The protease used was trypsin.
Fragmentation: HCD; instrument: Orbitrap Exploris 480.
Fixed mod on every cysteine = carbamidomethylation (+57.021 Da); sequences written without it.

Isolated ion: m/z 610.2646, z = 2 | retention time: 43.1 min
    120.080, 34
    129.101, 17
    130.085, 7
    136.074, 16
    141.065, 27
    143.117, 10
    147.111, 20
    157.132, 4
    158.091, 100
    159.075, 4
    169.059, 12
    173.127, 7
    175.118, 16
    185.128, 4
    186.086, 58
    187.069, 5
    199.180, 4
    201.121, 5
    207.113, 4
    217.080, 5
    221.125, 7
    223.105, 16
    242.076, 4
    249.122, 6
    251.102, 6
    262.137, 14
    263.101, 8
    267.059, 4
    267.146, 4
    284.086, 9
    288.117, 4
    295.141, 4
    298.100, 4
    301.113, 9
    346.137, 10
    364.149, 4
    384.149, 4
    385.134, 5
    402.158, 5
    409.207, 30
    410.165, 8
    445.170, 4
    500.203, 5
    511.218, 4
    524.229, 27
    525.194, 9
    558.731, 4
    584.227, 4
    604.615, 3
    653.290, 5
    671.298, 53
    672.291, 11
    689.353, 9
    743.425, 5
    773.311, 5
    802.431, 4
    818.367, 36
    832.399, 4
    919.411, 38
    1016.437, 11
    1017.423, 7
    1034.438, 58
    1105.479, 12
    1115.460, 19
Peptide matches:
#1 NADTFFDFDK (confidence 0.99)
Monoisotopic mass: 1218.5193 Da
Share of listed intensity explained: 76%
Cleavages seen: 9 of 9
Stretches of unproven order: none
Fragment annotation:
- 158.09: a(2)
- 186.09: b(2)
- 1034.44: y(8)
- 671.30: y(5)
- 919.41: y(7)
- 818.37: y(6)
- 120.08: F immonium
- 409.21: y(3)
- 524.23: y(4)
- 147.11: y(1)
- 129.10: y(1)-H2O
- 262.14: y(2)
- 1105.48: y(9)
- 169.06: b(2)-NH3
- 1016.44: y(8)-H2O
- 346.14: int. DTF-H2O
- 301.11: b(3)
- 284.09: b(3)-NH3
- 525.19: int. FDFD
- 263.10: int. FD
- 410.17: int. FFD
- 1017.42: y(8)-NH3
- 130.09: y(1)-NH3
- 221.13: int. TF-CO
- 249.12: int. TF
- 217.08: int. DT
- 187.07: int. AD
- 402.16: b(4)
- 653.29: y(5)-H2O
- 385.13: b(4)-NH3
- 384.15: b(4)-H2O
- 267.15: int. FF-CO
- 364.15: int. DTF
- 288.12: int. ADT
- 511.22: int. DTFF
- 159.08: int. AD-CO
- 295.14: int. FF